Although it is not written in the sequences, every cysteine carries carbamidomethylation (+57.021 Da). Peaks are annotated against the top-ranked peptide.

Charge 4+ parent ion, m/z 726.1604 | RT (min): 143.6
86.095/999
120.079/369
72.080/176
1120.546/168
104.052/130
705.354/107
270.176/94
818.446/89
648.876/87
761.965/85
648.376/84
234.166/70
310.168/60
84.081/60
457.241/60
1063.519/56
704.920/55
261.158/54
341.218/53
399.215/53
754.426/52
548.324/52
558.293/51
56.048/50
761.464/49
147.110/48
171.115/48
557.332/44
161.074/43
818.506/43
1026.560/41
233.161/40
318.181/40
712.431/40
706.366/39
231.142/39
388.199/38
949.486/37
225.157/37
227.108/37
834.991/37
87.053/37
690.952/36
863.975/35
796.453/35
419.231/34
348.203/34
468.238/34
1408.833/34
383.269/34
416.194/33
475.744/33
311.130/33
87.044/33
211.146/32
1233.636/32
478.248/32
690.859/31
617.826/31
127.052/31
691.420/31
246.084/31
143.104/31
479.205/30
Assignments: 72.080 (imm V), 84.081 (imm K-NH3), 86.095 (imm L/I), 104.052 (imm M), 120.079 (imm F), 147.110 (y1), 171.115 (b2), 261.158 (int. LF), 318.181 (int. FLG), 341.218 (int. NLL), 383.269 (b4), 457.241 (y3), 558.293 (y4), 648.376 (b12^2+), 648.876 (b12^2+ iso1), 690.859 (y12^2+), 704.920 (b13^2+), 705.354 (y5), 712.431 (b7), 761.464 (b14^2+), 761.965 (b14^2+ iso1), 818.446 (y6), 834.991 (b15^2+), 949.486 (y7), 1063.519 (y9), 1120.546 (y10), 1233.636 (y11), 1408.833 (b13)
Rank 1: IGVIESLLEKVNLLFLGGGMIFTFYK (prob. 99%)
Formula: C140H221N29O35S | Theoretical neutral mass: 2900.6126 Da | Precursor error: -0.0 ppm | Intensity explained: 68% | Measured neutral mass: 2900.612 Da | Order not fixed by the main ion series: I1-G2, V3-I4, E5-L7, L8-N12, F24-Y25

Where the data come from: The sample was taken from Morus alba. Digested with trypsin. For these measurements the instrument was 6550 iFunnel Q-TOF LC/MS and fragmentation was done by CID.